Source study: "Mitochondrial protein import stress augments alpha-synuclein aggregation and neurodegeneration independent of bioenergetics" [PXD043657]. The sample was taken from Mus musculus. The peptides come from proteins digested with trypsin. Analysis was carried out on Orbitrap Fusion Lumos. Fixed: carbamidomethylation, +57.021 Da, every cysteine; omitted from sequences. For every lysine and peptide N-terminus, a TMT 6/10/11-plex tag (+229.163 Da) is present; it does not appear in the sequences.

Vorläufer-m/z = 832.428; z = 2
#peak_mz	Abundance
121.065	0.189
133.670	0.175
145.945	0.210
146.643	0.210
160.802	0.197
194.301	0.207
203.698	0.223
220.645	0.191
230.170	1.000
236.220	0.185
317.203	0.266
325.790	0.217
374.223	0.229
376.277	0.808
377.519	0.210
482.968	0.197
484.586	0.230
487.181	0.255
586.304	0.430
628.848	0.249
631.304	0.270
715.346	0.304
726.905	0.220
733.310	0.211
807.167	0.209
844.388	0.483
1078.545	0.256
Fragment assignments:
230.17: intact tag
376.28: y1
844.39: b6
586.30: b4
715.35: b5
317.20: b1
1078.55: y7
374.22: b2
Peptide call: SGPDEEVTEDK [99%]
Modified residues: only the fixed ones; Monoisotopic mass: 1662.8354 Da; Explained intensity: 48%; Bonds covered: 6 of 10; Protein's organism: Mus musculus; Neutral mass: 1662.841 Da; Order not fixed by the main ion series: P3-D4, V7-D10